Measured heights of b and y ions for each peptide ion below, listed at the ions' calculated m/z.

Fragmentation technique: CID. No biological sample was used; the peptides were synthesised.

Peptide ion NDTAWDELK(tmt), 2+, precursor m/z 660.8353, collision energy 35
230.08(32) b2+,
331.12(10) b3+,
367.22(2) y4++,
376.28(85) y1+,
402.16(6) b4+,
460.26(3) y5++,
489.36(100) y2+,
546.30(13) y7++,
588.24(24) b5+,
603.81(3) y8++,
618.40(18) y3+,
703.27(7) b6+,
733.43(41) y4+,
832.31(96) b7+,
919.51(35) y5+,
945.39(63) b8+,
990.55(11) y6+,
1091.59(23) y7+

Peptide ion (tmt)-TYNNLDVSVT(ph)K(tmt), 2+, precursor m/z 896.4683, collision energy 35
331.22(6) b1+,
376.28(55) y1+,
494.28(4) b2+,
557.29(5) y2+,
592.81(3) y8++,
608.32(12) b3+,
649.83(2) y9++,
656.36(5) y3+,
722.37(12) b4+,
731.36(7) y10++,
743.39(17) y4+,
835.45(17) b5+,
842.46(42) y5+,
950.48(100) b6+,
957.49(8) y6+,
1049.55(38) b7+,
1070.57(5) y7+,
1136.58(14) b8+,
1184.61(4) y8+,
1235.65(17) b9+,
1298.66(6) y9+,
1416.66(3) b10+,
1461.72(2) y10+

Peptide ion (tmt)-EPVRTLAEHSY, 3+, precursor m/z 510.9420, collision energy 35
182.08(11) y1+,
269.11(36) y2+,
356.22(6) b4++,
359.21(11) b1+,
406.17(4) y3+,
406.75(6) b5++,
456.27(96) b2+,
463.29(2) b6++,
498.81(38) b7++,
555.33(2) b3+,
563.33(64) b8++,
586.81(11) y10++,
606.25(2) y5+,
631.86(100) b9++,
675.37(15) b10++,
820.38(2) y7+

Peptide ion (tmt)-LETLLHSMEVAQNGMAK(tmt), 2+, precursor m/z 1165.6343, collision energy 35
343.25(4) b1+,
376.28(12) y1+,
447.31(12) y2+,
472.30(25) b2+,
573.34(36) b3+,
578.35(6) y3+,
635.37(21) y4+,
642.35(9) b9++,
686.43(66) b4+,
691.88(2) b10++,
749.42(27) y5+,
766.38(2) y12++,
791.43(2) b12++,
799.51(100) b5+,
822.92(1) y13++,
848.45(1) b13++,
876.96(5) b14++,
877.48(23) y6+,
879.47(2) y14++,
929.99(6) y15++,
936.57(53) b6+,
942.48(2) b15++,
948.51(62) y7+,
978.00(1) b16++,
994.51(5) y16++,
1023.60(24) b7+,
1047.58(33) y8+,
1154.64(1) b8+,
1176.62(16) y9+,
1283.69(40) b9+,
1307.66(32) y10+,
1382.76(35) b10+,
1394.70(86) y11+,
1453.79(18) b11+,
1531.76(79) y12+,
1581.85(14) b12+,
1644.84(25) y13+,
1695.89(9) b13+,
1752.92(3) b14+,
1757.92(6) y14+,
1858.97(7) y15+,
1883.96(7) b15+,
1954.99(9) b16+,
1988.01(4) y16+

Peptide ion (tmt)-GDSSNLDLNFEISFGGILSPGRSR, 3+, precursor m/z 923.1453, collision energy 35
262.15(2) y2+,
287.19(5) b1+,
330.18(5) y6++,
386.72(5) y7++,
402.22(25) b2+,
418.25(2) y3+,
443.27(4) y8++,
471.78(2) y9++,
475.27(4) y4+,
489.25(12) b3+,
500.29(5) y10++,
572.33(14) y5+,
576.28(12) b4+,
617.34(12) y12++,
659.36(7) y6+,
673.88(42) y13++,
690.33(25) b5+,
738.40(5) y14++,
772.44(12) y7+,
803.41(39) b6+,
811.94(14) y15++,
868.96(39) y16++,
885.53(23) y8+,
918.44(11) b7+,
925.50(18) y17++,
942.55(7) y9+,
983.01(33) y18++,
999.57(11) y10+,
1031.52(30) b8+,
1039.56(11) y19++,
1096.58(19) y20++,
1140.09(9) y21++,
1145.56(30) b9+,
1146.64(19) y11+,
1183.61(100) y22++,
1233.67(16) y12+,
1241.12(14) y23++,
1253.64(18) b22++,
1292.63(16) b10+,
1297.16(28) b23++,
1346.75(7) y13+,
1421.67(23) b11+,
1475.80(2) y14+,
1534.76(9) b12+,
1621.79(2) b13+,
1622.86(4) y15+,
1849.99(4) y17+,
1882.90(2) b16+